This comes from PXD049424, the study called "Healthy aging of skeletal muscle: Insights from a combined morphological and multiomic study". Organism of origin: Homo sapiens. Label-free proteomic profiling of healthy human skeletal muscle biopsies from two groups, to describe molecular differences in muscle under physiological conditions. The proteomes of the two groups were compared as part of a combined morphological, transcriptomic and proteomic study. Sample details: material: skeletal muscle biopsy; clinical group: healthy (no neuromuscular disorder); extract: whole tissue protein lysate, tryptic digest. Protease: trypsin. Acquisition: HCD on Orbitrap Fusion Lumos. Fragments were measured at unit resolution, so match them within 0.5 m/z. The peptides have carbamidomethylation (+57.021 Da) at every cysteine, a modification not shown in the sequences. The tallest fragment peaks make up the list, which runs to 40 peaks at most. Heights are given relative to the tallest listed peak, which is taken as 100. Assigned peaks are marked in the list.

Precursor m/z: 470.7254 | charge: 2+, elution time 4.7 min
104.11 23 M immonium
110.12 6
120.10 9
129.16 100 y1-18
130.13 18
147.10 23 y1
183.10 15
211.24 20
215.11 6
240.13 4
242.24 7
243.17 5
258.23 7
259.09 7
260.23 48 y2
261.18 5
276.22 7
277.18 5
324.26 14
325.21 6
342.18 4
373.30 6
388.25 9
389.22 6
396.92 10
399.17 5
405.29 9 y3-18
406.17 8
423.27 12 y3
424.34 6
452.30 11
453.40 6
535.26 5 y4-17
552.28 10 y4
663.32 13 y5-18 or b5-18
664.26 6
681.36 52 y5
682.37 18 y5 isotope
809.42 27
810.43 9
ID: QMEEYLK
Reliability: strong, 85%
Alternative assignments: MQEEYLK [very weak, 5%]
Two adjacent residues could be the other way round.
Calculated monoisotopic mass: 939.4372 Da
From protein: Dystrobrevin alpha (DTNA, Q9Y4J8)
Measured neutral mass: 939.436 Da
Stretches of unproven order: Q1-M2